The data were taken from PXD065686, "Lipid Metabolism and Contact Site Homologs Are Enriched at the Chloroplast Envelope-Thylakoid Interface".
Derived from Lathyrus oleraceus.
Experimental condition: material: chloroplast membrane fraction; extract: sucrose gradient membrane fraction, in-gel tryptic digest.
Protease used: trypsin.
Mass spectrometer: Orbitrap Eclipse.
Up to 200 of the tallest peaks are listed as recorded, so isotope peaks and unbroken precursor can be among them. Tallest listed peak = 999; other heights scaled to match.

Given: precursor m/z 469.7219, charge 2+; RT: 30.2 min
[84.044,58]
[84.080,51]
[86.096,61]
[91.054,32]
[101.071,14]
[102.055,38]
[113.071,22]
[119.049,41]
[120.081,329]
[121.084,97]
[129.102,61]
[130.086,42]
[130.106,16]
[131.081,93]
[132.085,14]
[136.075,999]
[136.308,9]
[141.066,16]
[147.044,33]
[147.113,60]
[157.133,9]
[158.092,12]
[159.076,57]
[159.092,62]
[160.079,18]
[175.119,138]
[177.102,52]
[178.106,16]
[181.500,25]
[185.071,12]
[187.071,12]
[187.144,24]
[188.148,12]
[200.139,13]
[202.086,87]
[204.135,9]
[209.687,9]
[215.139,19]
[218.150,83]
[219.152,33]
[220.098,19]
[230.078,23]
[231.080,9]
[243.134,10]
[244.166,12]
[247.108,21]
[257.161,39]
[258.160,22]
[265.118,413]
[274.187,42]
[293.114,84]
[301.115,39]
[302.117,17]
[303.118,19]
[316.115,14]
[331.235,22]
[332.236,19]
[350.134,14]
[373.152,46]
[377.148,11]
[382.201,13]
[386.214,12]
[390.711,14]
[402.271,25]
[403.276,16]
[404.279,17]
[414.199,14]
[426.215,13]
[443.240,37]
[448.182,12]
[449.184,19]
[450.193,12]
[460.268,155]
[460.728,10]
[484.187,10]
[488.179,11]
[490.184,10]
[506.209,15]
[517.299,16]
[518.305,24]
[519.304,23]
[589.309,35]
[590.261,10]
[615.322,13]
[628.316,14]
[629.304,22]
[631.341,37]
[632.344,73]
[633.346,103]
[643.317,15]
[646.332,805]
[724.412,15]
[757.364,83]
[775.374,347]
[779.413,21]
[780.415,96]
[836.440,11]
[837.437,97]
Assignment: YEGEWVR [near certain, 99%]
Elemental formula: C43H59N11O13; Bond coverage: 6 of 6; Protein match: Protein TIC 100 (KIW84_057159, A0A9D4X3G5); Location: 228-234; Species: Pisum sativum; Precursor neutral mass: 937.429 Da
Fragment matches:
84.044 → immonium E-H2O
102.055 → immonium E
136.075 → immonium Y
158.092 → y1-NH3
159.092 → immonium W
175.119 → y1
187.071 → internal-EG
257.161 → y2-NH3
265.118 → a2
274.187 → y2
293.114 → b2
316.115 → internal-EGE
350.134 → b3
373.152 → internal-GEW
443.240 → y3-NH3
460.268 → y3
589.309 → y4
628.316 → y5-H2O
629.304 → y5-NH3
646.332 → y5
757.364 → y6-H2O
775.374 → y6
Likely interfering peptide: TGFNDAIAK, charge 2, m/z 468.74; its peaks: y1 147.113, b2 159.076, y2 218.150, y3 331.235, y4 402.271, y5 517.299, y6 631.341